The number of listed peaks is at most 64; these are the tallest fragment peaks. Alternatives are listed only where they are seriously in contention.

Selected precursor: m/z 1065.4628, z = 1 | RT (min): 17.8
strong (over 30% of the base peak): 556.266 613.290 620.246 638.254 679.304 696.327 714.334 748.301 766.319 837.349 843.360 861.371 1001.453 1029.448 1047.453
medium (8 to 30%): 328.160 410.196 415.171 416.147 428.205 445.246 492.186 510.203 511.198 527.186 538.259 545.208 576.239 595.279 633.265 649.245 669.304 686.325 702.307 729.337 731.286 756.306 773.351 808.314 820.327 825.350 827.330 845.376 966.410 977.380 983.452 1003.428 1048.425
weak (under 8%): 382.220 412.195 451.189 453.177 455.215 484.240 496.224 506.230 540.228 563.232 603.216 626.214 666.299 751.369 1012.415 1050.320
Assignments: y3 453.177, y4 510.203, y5 638.254, y6 766.319, y7 837.349, b4 428.205, b5 556.266, b6 613.290, b7 714.334, b8 861.371, y4-H2O 492.186, y5-H2O 620.246, y6-CH4SO 702.307, y6-H2O 748.301, y7-CH4SO 773.351, y7-NH3 820.327, b4-H2O 410.196, b5-H2O 538.259, b6-H2O 595.279, b7-H2O 696.327, b8-H2O 843.360, p-CH4SO 1001.453, p-H2O 1047.453, p-NH3 1048.425, int AQQ 328.160, y4 M+1 511.198
Possible peptides:
* EVAQQGTM(+15.99)W [0.99]
PTMs: oxidation on M8
Theoretical neutral mass: 1064.4597 Da
Backbone bonds with an ion: 7 of 8
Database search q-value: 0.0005
Organism: Homo sapiens
Stretches of unproven order: E1-V2

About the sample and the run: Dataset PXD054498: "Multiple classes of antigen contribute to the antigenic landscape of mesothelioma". The sample under study is from Homo sapiens. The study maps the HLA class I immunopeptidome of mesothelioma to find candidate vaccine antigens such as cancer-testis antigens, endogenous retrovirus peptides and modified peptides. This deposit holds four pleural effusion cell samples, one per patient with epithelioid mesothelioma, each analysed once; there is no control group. Experimental condition: material: pleural effusion cells; clinical group: epithelioid malignant pleural mesothelioma; extract: HLA class I peptides (W6/32 immunoprecipitation). Enzyme field: none; sample not digested. Instrument of acquisition: Bruker Daltonics timsTOF series.